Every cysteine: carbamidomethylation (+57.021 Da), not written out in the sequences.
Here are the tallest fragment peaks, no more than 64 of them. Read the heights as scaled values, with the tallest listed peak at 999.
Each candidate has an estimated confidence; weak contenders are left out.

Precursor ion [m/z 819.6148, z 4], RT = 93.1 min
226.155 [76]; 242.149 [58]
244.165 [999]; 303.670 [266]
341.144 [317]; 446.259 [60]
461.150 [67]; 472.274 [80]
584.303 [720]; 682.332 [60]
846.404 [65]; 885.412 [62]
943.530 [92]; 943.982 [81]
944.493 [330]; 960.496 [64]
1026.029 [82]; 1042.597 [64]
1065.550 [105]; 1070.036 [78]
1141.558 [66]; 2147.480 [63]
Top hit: FGINGSGMHCNMSLFGSDGKNAFFDPQDPK
Estimated confidence: 60%
Precursor neutral mass: 3274.430 Da
Annotation:
ion	m/z
y2	244.165
y5	584.303
int(DPQ)	341.144
y2-H2O	226.155
y7	846.404
y16²⁺	885.412
y12²⁺	682.332

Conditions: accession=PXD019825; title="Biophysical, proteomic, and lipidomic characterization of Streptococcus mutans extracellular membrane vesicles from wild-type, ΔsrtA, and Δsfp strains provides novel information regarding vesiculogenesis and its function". Taxon: Streptococcus mutans serotype C. The sample: material: cytoplasmic membrane; medium: Terleckyj defined medium; genotype: wild type. The proteins underwent trypsin digestion. The spectra were recorded on Q Exactive HF.